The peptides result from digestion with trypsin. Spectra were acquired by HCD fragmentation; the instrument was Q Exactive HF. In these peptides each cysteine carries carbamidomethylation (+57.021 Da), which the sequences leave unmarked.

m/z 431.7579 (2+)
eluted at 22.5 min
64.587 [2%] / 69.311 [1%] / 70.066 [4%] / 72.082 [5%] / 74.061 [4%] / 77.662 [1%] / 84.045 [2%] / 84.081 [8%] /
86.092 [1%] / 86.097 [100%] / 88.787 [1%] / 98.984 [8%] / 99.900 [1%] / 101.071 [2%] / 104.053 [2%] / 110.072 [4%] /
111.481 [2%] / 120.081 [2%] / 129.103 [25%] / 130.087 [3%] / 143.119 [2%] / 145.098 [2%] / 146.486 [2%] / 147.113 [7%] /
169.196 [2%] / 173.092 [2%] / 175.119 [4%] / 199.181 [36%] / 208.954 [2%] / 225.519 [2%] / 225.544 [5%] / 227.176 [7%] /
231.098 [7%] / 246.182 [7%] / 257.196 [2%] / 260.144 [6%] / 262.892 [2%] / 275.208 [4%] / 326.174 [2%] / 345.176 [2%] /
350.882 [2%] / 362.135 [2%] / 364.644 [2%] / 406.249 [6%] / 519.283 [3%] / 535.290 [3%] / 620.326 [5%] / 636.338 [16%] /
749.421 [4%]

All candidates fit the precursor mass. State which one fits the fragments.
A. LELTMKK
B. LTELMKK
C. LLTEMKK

C

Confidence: 99%
Identified fragments: 74.061 = immonium T, 84.045 = immonium E-H2O, 84.081 = immonium K-NH3, 86.097 = immonium L/I, 104.053 = immonium M, 129.103 = y1-H2O, 130.087 = y1-NH3, 147.113 = y1, 199.181 = a2, 227.176 = b2, 231.098 = int. TE, 257.196 = y2-H2O, 260.144 = int. MK, 275.208 = y2, 406.249 = y3, 535.290 = y4, 636.338 = y5, 749.421 = y6